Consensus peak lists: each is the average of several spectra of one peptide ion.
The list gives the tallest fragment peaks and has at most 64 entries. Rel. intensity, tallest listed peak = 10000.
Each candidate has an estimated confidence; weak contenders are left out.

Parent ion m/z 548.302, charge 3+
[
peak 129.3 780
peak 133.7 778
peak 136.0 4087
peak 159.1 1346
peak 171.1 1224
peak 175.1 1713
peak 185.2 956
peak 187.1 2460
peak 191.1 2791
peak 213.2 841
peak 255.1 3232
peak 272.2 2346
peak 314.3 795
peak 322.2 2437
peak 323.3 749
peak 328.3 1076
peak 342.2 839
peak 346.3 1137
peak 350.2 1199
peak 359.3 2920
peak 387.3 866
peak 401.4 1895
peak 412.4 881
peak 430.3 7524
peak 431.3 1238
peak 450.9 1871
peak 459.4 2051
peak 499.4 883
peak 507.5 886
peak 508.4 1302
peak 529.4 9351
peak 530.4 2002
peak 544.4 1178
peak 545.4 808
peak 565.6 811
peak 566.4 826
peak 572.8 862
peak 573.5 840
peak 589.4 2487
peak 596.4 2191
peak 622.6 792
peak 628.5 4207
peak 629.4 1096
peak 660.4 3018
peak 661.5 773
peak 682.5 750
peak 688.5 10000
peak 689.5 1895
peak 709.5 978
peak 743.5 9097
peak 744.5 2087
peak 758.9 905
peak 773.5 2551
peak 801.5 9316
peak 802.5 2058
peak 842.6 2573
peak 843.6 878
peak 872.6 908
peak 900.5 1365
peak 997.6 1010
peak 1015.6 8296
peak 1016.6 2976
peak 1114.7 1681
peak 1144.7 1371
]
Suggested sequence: DRYPGVLVDVVASPR
Probability: 0.99
PTMs: none | Elemental formula: C73H119N21O22 | Calculated monoisotopic mass: 1641.8839 Da
Matched peaks: 175.1 is y1+, 359.3 is y3+, 430.3 is y4+, 529.4 is y5+, 628.5 is y6+, 743.5 is y7+, 842.6 is y8+, 589.4 is b5+, 688.5 is b6+, 801.5 is b7+, 401.4 is b7++, 900.5 is b8+, 450.9 is b8++, 1015.6 is b9+, 508.4 is b9++, 1114.7 is b10+, 412.4 is y4-H2O+, 997.6 is b9-H2O+, 499.4 is b9-H2O++, 660.4 is a6+, 255.1 is b2-NH3+ or y2-NH3+, 272.2 is y2+ or b2+, 136.0 is Imm-Y, 431.3 is y4+ isotope, 530.4 is y5+ isotope, 629.4 is y6+ isotope, 689.5 is b6+ isotope, 744.5 is y7+ isotope, 802.5 is b7+ isotope, 843.6 is y8+ isotope, 1016.6 is b9+ isotope

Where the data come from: Derived from Zea mays. MS2 fragmentation method: HCD. Expect fragment mass errors of up to 0.5 m/z.